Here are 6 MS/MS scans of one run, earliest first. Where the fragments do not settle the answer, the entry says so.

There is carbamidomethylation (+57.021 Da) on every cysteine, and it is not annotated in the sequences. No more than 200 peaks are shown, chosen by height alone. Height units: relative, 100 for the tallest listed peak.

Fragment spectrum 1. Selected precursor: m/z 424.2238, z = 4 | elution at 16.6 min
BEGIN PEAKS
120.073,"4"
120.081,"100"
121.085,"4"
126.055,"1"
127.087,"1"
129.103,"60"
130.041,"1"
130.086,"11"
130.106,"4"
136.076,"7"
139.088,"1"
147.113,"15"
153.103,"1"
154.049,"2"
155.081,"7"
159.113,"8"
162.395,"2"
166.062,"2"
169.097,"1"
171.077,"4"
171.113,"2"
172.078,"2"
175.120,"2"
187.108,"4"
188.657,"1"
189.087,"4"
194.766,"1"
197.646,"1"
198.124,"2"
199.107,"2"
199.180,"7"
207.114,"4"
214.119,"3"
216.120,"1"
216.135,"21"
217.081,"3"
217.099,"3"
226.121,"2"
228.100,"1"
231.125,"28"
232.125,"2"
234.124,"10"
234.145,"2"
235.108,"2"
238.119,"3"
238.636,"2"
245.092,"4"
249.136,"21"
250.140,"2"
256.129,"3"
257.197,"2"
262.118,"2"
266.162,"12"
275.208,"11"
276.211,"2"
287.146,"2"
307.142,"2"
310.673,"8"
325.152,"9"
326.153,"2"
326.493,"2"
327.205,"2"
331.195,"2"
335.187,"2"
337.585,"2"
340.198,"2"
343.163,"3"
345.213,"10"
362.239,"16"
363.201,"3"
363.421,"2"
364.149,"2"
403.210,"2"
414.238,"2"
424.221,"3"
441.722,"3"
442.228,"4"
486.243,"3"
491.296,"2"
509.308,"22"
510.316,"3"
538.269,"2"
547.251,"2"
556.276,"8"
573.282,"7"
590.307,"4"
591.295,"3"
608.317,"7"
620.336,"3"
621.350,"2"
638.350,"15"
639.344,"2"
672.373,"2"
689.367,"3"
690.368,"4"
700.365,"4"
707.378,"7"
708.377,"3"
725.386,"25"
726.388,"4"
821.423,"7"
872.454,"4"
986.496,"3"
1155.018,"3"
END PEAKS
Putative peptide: KHPGTSVNFSEFSKK with an M+1 precursor, probability 99%
PTMs: none
Fragment matches:
120.081,imm F
121.085,imm F isotope
127.087,internal PG-CO
129.103,y1-H2O
130.086,y1-NH3
130.106,y1-H2O isotope
147.113,y1
155.081,internal PG
159.113,internal SV-CO
169.097,internal SV-H2O
171.077,internal TS-H2O
187.108,internal SV
189.087,internal TS
198.124,internal SK-H2O
207.114,internal FS-CO
214.119,internal VN
216.135,internal SK
217.081,internal SE
217.099,internal FS-H2O
234.124,internal NF-CO
235.108,internal FS
238.119,internal PGT-H2O
249.136,b2-NH3
250.140,b2-NH3 isotope
256.129,internal PGT
257.197,y2-H2O
262.118,internal NF
266.162,b2
275.208,y2
276.211,y2 isotope
310.673,y5-H2O 2+
343.163,internal PGTS
345.213,y3-NH3
362.239,y3
363.201,y6 2+
364.149,internal FSE
403.210,b4-NH3
442.228,internal PGTSV
491.296,y4-H2O
509.308,y4
510.316,y4 isotope
556.276,internal PGTSVN
590.307,b6-H2O
591.295,b6-NH3
608.317,b6
620.336,y5-H2O
638.350,y5
689.367,b7-H2O
690.368,b7-NH3
707.378,b7
708.377,b7 isotope
725.386,y6
726.388,y6 isotope
821.423,b8
872.454,y7
986.496,y8

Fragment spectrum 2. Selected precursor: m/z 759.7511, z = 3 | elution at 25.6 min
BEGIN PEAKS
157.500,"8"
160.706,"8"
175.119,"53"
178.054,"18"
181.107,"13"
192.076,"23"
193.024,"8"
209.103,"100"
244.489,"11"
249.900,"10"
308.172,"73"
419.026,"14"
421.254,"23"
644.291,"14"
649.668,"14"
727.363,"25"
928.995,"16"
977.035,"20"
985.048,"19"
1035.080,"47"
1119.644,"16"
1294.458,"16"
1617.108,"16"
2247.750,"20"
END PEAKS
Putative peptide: AHVIVMAATNRPNSIDAALRR with an M+1 precursor, probability 50%; or something else, probability 50%
Fragment matches:
175.119,y1
181.107,a2
209.103,b2
308.172,b3
421.254,b4
985.048,y18 2+

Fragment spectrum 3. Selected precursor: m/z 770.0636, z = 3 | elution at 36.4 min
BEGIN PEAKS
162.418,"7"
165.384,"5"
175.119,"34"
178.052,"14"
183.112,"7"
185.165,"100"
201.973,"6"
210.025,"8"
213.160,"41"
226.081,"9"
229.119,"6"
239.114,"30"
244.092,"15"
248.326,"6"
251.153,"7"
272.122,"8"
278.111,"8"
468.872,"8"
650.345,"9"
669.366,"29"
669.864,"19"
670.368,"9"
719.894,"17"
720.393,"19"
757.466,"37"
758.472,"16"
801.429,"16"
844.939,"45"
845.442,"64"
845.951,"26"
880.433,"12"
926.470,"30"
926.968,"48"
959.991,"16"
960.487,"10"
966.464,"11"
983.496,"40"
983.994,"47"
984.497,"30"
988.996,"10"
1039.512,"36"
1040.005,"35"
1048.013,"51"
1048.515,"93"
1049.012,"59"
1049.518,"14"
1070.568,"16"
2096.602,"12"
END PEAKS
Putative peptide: IVENYSYTHLSAGDLLRAER with an M+1 precursor, probability 90%
PTMs: none
Fragment matches:
175.119,y1
185.165,a2
213.160,b2
226.081,internal EN-H2O
229.119,internal VE
239.114,internal TH
244.092,internal EN
669.366,y12 2+
669.864,y12 2+ isotope
670.368,y12 2+ 2nd isotope
719.894,y13 2+
720.393,y13 2+ isotope
757.466,y6
758.472,y6 isotope
801.429,y14 2+
844.939,y15 2+
845.442,y15 2+ isotope
880.433,b16-NH3 2+
926.470,y16 2+
926.968,y16 2+ isotope
983.496,y17 2+
983.994,y17 2+ isotope
984.497,y17 2+ 2nd isotope
1039.512,y18-NH3 2+
1040.005,y18-NH3 2+ isotope
1048.013,y18 2+
1048.515,y18 2+ isotope
1049.012,y18 2+ 2nd isotope
1049.518,y18 2+ 3rd isotope
1070.568,y10-NH3

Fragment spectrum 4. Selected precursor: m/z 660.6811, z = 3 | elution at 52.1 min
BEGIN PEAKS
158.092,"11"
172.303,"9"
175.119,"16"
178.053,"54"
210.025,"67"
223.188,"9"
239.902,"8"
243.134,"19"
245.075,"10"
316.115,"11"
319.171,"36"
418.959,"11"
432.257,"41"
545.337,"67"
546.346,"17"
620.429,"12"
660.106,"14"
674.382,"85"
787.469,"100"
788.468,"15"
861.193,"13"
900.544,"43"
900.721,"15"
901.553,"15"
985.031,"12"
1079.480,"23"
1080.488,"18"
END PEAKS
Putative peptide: AMKGFGTDEAAIIEILGSR with an M+1 precursor, probability 90%
PTMs: none
Fragment matches:
158.092,y1-NH3
175.119,y1
243.134,internal IE
245.075,internal DE
316.115,internal DEA
319.171,y3
432.257,y4
545.337,y5
546.346,y5 isotope
674.382,y6
787.469,y7
788.468,y7 isotope
900.544,y8
901.553,y8 isotope
1079.480,b11
1080.488,b11 isotope

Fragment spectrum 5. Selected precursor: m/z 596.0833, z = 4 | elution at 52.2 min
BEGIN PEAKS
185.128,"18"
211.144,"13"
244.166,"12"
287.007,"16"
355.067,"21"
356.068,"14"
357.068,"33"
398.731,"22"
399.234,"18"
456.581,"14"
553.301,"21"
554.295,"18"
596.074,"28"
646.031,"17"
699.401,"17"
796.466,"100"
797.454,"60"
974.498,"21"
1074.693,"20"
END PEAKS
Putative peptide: GLKNVFDEAILAALEPPETKPK with an M+1 precursor, probability 60%; or something else, probability 40%
Fragment matches:
185.128,internal AI
244.166,y2
398.731,y7 2+
399.234,y7 2+ isotope
553.301,internal PPETK
699.401,y6
796.466,y7
974.498,b9

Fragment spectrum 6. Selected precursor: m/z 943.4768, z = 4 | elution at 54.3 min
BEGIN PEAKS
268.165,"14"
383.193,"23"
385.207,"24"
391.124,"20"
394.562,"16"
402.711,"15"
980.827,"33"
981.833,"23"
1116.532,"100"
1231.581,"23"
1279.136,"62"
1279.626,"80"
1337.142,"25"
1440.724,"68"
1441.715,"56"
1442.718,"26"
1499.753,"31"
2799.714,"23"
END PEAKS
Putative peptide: AIAELGIYPAVDPLDSTSRIMDPNIVGAEHYDVAR with an M+2 precursor, probability 60%; or something else, probability 40%
Fragment matches:
268.165,internal PAV
383.193,internal PAVD
385.207,b4
1116.532,y10
1440.724,y13
1441.715,y13 isotope
1442.718,y13 2nd isotope

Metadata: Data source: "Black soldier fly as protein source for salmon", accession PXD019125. The sample material stems from Salmo salar. The study tested how diets with graded levels of black soldier fly larvae meal or paste, replacing part of the protein of a fishmeal and plant protein control diet, affect gut health, immune response and the skin mucus proteome of pre-smolt Atlantic salmon. Seven diets (two controls, three larvae meal levels, two larvae paste levels) were fed to triplicate tanks for seven weeks, and skin mucus from three fish per diet was analysed by label-free proteomics. Experimental condition: material: skin mucus; time: 7 weeks of feeding. Enzyme used for proteolysis: trypsin. Fragment spectra were generated by HCD and measured on Q Exactive.